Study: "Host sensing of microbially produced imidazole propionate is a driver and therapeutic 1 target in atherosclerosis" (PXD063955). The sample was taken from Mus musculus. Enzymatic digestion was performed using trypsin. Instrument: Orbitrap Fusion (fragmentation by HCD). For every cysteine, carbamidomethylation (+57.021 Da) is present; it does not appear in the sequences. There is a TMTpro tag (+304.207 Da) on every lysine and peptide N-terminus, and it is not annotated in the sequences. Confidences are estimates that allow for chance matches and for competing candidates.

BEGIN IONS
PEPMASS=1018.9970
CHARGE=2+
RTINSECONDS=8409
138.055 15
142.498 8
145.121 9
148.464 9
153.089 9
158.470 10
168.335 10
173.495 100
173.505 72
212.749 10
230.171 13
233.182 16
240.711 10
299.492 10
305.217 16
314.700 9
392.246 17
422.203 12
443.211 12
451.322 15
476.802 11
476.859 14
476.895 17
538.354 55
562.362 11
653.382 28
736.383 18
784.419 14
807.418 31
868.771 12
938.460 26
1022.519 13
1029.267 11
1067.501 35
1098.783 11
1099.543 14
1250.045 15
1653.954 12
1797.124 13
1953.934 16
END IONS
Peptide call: STNEAMEWMN[Deamidated]SK
Estimated probability: 99%
Chemical formula: C74[13C]14H139N17[15N]4O29S2
Theoretical neutral mass: 2035.9840 Da
Precursor mass error: -2.2 ppm
Cleavages seen: 9 of 11
Species: Mus musculus
Precursor neutral mass: 2035.979 Da
Peak annotations: cleaved tag at 305.217; b1 at 392.246; y1 at 451.322; y2 at 538.354; y3 at 653.382; b4 at 736.383; y4 at 784.419; b5 at 807.418; b6 at 938.460; b7 at 1067.501; y6 at 1099.543